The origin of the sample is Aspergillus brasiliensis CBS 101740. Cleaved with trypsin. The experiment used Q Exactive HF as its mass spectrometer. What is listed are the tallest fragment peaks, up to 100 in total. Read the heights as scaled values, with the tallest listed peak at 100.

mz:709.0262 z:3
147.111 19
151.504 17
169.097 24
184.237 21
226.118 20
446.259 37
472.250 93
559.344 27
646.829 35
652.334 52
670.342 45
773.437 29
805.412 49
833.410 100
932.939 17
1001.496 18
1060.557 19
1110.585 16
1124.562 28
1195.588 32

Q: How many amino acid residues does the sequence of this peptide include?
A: 19 amino acid residues.

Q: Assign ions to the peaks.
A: [(147.111, "y1"), (446.259, "y4"), (559.344, "y5"), (773.437, "y7"), (1124.562, "y10"), (1195.588, "y11"), (646.829, "y12(2+)"), (472.250, "b4"), (670.342, "b6"), (833.410, "b7"), (1001.496, "b9"), (1060.557, "y10-CH4SO"), (652.334, "b6-H2O"), (805.412, "a7"), (169.097, "int(PA)"), (226.118, "int(PAG)")]

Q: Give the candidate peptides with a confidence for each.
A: VRTDPTYPAGFM(+15.99)DVIGIEK (99%)

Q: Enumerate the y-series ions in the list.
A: y1, y4, y5, y7, y10, y11 and y12.

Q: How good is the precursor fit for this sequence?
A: The expected m/z is 709.0260, making the error +0.3 ppm.

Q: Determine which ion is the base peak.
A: The peak at m/z 833.410 comes from b7, that is, the first 7 residues (VRTDPTY), charge 1+.